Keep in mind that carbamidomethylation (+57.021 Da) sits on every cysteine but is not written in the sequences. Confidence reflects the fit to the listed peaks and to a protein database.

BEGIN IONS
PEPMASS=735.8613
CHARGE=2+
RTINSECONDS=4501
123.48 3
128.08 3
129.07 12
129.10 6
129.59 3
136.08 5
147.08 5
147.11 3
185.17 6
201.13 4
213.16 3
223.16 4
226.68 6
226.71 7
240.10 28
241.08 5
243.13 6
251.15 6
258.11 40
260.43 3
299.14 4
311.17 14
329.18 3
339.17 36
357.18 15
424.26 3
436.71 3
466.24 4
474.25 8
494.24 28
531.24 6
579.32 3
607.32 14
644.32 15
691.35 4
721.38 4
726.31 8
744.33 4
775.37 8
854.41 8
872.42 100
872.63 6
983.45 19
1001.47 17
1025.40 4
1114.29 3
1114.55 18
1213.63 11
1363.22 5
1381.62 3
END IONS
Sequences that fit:
1. EQVLEPMLN[-17.0265]GTEK [70%]
Observed mass: 1469.708 Da
Explained peaks: 129.10 (y1-H2O), 147.11 (y1), 185.17 (internal VL-CO), 213.16 (internal VL), 240.10 (b2-H2O), 241.08 (b2-NH3), 243.13 (internal LE), 258.11 (b2), 329.18 (a3), 339.17 (b3-H2O), 357.18 (b3), 436.71 (y8 2+), 531.24 (y5), 607.32 (y11 2+), 644.32 (y6), 775.37 (y7), 854.41 (y8-H2O), 872.42 (y8), 983.45 (y9-H2O), 1001.47 (y9), 1114.55 (y10), 1213.63 (y11)

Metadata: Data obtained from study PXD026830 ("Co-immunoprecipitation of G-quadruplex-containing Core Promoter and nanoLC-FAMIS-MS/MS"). Source species: Homo sapiens. Conditions of this sample: strain: HEK293T; material: nuclear extract; extract: pull-down with biotinylated G4-containing core promoter DNA; treatment: vehicle (DMSO). The proteins underwent trypsin digestion. These are HCD spectra acquired on Orbitrap Exploris 480.